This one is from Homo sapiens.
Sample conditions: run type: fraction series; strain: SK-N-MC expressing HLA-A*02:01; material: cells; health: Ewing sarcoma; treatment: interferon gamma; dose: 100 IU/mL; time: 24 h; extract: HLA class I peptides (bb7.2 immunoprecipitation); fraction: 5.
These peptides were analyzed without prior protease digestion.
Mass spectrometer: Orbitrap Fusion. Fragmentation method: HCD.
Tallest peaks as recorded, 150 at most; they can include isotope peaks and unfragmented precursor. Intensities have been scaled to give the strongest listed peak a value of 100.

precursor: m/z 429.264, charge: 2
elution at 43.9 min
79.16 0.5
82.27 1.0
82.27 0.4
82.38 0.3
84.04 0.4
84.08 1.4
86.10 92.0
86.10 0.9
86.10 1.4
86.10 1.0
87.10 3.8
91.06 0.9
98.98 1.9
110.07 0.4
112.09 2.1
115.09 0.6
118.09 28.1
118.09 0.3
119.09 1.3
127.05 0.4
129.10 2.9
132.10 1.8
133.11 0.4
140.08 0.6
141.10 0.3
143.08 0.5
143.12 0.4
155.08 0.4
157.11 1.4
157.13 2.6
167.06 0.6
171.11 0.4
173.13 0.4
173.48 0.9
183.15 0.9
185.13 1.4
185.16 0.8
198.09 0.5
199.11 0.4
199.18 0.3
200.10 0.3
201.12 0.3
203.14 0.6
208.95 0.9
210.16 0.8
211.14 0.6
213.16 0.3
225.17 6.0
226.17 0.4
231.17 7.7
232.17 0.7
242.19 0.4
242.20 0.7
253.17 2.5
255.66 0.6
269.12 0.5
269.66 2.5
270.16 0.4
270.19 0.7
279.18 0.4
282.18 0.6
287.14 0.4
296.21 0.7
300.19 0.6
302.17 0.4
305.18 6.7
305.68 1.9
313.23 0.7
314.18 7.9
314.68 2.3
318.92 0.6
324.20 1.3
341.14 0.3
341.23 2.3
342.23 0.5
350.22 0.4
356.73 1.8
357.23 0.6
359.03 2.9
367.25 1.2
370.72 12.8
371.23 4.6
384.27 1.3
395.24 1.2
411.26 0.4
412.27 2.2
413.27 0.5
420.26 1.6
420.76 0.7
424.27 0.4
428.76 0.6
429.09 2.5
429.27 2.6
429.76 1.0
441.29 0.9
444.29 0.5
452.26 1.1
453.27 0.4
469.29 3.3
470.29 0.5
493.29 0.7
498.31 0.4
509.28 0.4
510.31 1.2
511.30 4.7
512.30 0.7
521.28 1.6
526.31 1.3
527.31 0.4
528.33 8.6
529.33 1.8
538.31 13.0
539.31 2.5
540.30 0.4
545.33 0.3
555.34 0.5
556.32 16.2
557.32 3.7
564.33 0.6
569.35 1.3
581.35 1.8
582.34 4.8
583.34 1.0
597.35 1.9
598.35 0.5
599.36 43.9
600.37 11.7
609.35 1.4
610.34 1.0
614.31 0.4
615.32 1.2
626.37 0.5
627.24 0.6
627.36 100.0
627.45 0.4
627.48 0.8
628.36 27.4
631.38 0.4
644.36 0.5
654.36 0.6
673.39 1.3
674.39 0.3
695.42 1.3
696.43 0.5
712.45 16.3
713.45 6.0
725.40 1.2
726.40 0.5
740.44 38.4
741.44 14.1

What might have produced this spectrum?
RLAAGSAIV (99%)

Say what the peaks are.
86.10 imm L/I; 112.09 imm R-NH3; 115.09 int AA-CO; 118.09 y_1; 119.09 y_1 13C; 143.08 int AA; 157.13 int LA-CO; 185.13 int LA; 200.10 int AAG; 213.16 y_2-H2O; 231.17 y_2; 232.17 y_2 13C; 242.20 a_2; 253.17 b_2-NH3; 269.66 b_6-H2O^2; 270.16 b_6-H2O^2 13C; 270.19 b_2; 287.14 int AAGS; 305.18 b_7-H2O^2; 305.68 b_7-H2O^2 13C; 313.23 a_3; 314.18 b_7^2; 314.68 b_7^2 13C; 324.20 b_3-NH3; 341.23 b_3; 342.23 b_3 13C; 370.72 b_8^2; 371.23 y_4-H2O; 384.27 a_4; 395.24 b_4-NH3; 412.27 b_4; 413.27 b_4 13C; 420.26 precursor-H2O^2; 420.76 precursor-H2O^2 13C; 429.27 precursor^2; 441.29 a_5; 452.26 b_5-NH3; 453.27 b_5-NH3 13C; 469.29 b_5; 470.29 b_5 13C; 528.33 a_6; 529.33 a_6 13C; 538.31 b_6-H2O; 556.32 b_6; 557.32 b_6 13C; 599.36 a_7; 600.37 a_7 13C; 609.35 b_7-H2O; 610.34 b_7-NH3; 627.36 b_7; 628.36 b_7 13C; 712.45 a_8; 713.45 a_8 13C; 740.44 b_8; 741.44 b_8 13C

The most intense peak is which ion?
The ion at m/z 627.36 is b_7, corresponding to the first 7 residues (RLAAGSA), charge 1+.

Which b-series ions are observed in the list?
b2, b3, b4, b5, b6, b7 and b8.

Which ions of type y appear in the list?
y1 and y2.

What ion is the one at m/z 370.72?
What appears at m/z 370.72 is b_8^2, namely the first 8 residues (RLAAGSAI), charge 2+.